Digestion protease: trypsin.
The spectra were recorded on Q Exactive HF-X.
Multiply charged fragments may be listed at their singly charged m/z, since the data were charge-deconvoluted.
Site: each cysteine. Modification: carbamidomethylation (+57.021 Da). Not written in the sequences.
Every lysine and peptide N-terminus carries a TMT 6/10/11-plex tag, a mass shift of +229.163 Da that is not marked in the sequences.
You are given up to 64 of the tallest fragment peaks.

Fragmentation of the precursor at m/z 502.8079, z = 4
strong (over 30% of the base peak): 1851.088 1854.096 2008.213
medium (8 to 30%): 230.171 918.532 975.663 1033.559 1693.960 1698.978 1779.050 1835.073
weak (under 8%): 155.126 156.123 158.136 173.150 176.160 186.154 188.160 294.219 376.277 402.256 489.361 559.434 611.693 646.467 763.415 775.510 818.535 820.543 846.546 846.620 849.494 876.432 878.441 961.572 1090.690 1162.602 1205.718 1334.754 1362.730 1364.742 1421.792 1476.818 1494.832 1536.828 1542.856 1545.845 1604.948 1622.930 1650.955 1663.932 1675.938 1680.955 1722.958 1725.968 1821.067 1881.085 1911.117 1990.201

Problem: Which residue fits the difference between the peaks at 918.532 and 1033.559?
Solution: The gap comes to 115.027. The residue that fits is aspartate (D), residue mass 115.027.

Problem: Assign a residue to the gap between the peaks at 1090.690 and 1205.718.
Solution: The observed gap, 115.028, agrees with the residue mass of aspartate (D), 115.027.

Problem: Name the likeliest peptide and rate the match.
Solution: KSEDDEKLK
How sure: high

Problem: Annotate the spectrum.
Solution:
376.277  y1
489.361  y2
846.620  y3
975.663  y4
1090.690  y5
1205.718  y6
1334.754  y7
1421.792  y8
294.219  b1^2
402.256  b3^2
918.532  b4
1033.559  b5
1162.602  b6
559.434  a1
646.467  a2
775.510  a3
2008.213  precursor
230.171  cleaved tag

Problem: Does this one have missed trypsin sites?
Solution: 2: after K1 and K7.

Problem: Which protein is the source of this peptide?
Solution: SAP domain-containing ribonucleoprotein (SARNP, P82979), residues 167 to 175.